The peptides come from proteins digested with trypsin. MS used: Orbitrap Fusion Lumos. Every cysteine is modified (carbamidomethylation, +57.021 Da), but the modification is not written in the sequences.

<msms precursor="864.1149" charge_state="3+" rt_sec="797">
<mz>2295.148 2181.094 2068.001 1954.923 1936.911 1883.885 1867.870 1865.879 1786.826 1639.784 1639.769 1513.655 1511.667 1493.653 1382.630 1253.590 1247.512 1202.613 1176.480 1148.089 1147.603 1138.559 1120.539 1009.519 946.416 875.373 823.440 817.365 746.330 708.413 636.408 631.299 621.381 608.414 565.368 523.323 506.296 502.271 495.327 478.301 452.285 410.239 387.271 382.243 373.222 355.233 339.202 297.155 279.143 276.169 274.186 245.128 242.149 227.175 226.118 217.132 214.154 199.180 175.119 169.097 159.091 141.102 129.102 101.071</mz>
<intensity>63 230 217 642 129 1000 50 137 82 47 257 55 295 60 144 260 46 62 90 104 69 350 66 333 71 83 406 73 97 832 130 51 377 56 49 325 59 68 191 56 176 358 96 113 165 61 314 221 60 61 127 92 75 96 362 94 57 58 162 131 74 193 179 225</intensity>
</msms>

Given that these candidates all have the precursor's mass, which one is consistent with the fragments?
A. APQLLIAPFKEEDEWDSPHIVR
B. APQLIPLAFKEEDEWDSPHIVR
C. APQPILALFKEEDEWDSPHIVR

Select A (APQLLIAPFKEEDEWDSPHIVR). Number of matched b and y ions: 22 for A, 20 for B and 16 for C.

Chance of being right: 99%
Fragment annotation: 101.071 immonium Q; 141.102 a2; 159.091 immonium W; 169.097 b2; 175.119 y1; 199.180 int(LL-28); 214.154 int(QL-28); 217.132 int(PF-28); 226.118 int(PQ); 227.175 int(LL); 242.149 int(QL); 245.128 int(PF); 274.186 y2; 276.169 int(FK); 279.143 b3-18; 297.155 b3; 339.202 int(PQL); 355.233 int(QLL); 373.222 int(PFK); 382.243 a4; 387.271 y3; 410.239 b4; 452.285 int(PQLL); 495.327 a5; 506.296 b5-17; 523.323 b5; 565.368 int(PQLLI); 608.414 a6; 621.381 y5; 636.408 b6; 708.413 y6; 746.330 int(PFKEED); 823.440 y7; 1009.519 y8; 1138.559 y9; 1202.613 y20-18^2; 1253.590 y10; 1382.630 y11; 1493.653 y12-18; 1511.667 y12; 1639.769 y13; 1786.826 y14; 1865.879 b16-17; 1883.885 y15; 1936.911 y16-18; 1954.923 y16; 2068.001 y17; 2181.094 y18